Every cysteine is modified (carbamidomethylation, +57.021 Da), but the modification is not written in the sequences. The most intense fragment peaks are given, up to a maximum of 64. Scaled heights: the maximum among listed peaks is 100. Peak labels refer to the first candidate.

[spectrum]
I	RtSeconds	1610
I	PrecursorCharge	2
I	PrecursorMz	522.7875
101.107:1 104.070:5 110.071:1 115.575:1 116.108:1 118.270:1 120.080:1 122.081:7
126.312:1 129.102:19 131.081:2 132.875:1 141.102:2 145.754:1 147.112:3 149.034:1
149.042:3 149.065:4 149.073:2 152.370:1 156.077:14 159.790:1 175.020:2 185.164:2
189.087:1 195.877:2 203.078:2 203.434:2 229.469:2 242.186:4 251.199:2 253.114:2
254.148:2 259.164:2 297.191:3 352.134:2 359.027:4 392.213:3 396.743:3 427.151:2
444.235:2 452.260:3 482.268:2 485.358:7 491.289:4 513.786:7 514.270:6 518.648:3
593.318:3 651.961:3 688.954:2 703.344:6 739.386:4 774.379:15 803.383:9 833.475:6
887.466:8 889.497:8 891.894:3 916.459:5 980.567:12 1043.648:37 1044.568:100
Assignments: 1044.568 -> precursor; 156.077 -> y1; 803.383 -> y7; 889.497 -> b8; 513.786 -> precursor-H2O++; 514.270 -> precursor-NH3++; 916.459 -> y8; 739.386 -> y7-CH4SO; 242.186 -> b2; 452.260 -> y4; 593.318 -> b5; 110.071 -> H immonium; 120.080 -> F immonium; 101.107 -> a1
First choice: KLFGM(+15.99)PAKH
Estimated probability: 0.70
Other contenders: KIKEMMKH (0.15)
The fragments do not clearly separate these candidates.
Neutral mass: 1043.560 Da

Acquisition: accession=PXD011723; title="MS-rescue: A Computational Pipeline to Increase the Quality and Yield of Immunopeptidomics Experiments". In terms of species, the sample is from Homo sapiens. Note that the peptides were measured with no protease digestion. MS used: Orbitrap Fusion Lumos.